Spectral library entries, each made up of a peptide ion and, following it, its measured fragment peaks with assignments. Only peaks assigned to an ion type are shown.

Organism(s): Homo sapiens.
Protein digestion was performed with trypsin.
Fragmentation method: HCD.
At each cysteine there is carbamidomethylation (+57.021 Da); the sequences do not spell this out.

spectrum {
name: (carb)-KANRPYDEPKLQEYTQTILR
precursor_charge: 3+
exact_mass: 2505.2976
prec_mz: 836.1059
ProductMz | INTENSITY | annotation
175.12 | 265 | y1
226.15 | 664 | int. PK
288.20 | 69 | y2
339.24 | 94 | int. PKL
444.72 | 68 | b7^2+
496.26 | 82 | b4-17
502.33 | 113 | y4
509.24 | 86 | b8^2+
513.29 | 92 | b4
613.30 | 197 | b10-17^2+
621.81 | 121 | b10^2+
630.39 | 158 | y5
669.35 | 170 | b11-18^2+
678.36 | 291 | b11^2+
696.89 | 84 | y11^2+
731.44 | 432 | y6
742.39 | 98 | b12^2+
745.42 | 255 | y12^2+
745.92 | 260 | y12^2+ 13C
773.40 | 84 | b6
800.93 | 71 | y13-18^2+
830.43 | 259 | precursor-17^3+
871.40 | 157 | b7-17
888.43 | 526 | b7
894.50 | 700 | y7
989.49 | 101 | a8
1000.45 | 299 | b8-17
1017.47 | 740 | b8
1023.55 | 697 | y8
1114.52 | 91 | b9
1151.60 | 999 | y9
1242.62 | 123 | b10
1264.69 | 710 | y10
1392.78 | 102 | y11
}
Match confidence: high, 99%